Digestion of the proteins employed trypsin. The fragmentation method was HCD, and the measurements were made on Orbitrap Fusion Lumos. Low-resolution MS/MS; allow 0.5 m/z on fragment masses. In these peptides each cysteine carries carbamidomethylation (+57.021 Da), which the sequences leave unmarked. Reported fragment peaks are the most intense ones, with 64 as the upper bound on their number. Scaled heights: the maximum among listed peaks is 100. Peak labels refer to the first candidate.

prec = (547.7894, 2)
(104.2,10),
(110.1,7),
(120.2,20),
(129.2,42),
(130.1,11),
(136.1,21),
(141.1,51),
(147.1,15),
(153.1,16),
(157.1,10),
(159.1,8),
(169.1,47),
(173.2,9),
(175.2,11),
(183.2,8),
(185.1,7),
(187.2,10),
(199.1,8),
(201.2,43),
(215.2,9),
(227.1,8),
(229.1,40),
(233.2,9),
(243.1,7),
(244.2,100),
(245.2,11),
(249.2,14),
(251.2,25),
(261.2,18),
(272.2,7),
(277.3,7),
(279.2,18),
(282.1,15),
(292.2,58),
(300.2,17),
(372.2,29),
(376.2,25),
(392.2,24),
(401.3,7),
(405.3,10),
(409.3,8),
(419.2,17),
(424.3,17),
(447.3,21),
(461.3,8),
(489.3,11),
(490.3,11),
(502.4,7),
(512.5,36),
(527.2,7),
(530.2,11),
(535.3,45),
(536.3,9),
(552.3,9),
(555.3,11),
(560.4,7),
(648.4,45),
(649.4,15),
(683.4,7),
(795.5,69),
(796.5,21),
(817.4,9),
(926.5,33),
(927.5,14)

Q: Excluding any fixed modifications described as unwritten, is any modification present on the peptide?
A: No modification to report.

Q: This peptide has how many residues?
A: The peptide has 9 residues.

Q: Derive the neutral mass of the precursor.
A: Applying (m/z − 1.00728) × 2 yields 1093.564 Da.

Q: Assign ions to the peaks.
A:
104.2  immonium M
120.2  immonium F
129.2  y1-H2O+
136.1  immonium Y
141.1  a2+
147.1  y1+
169.1  b2+
227.1  y2-NH3+
244.2  y2+
272.2  a3+
282.1  b3-H2O+
300.2  b3+
372.2  y3+
419.2  a4+
447.3  b4+
512.5  y8++
535.3  y4+
536.3  y4+ iso1
560.4  b5+
648.4  y5+
649.4  y5+ iso1
795.5  y6+
796.5  y6+ iso1
926.5  y7+
927.5  y7+ iso1

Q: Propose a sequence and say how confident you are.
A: {"APMFIYKPQ": 0.99}

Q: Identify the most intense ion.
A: At m/z 244.2: y2+, corresponding to the last 2 residues (PQ), charge 1+.

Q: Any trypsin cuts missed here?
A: No missed sites.

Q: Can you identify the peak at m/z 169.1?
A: The ion at m/z 169.1 is b2+, corresponding to the first 2 residues (AP), charge 1+.

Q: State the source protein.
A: Myotilin (MYOT, Q9UBF9), residues 348 to 356.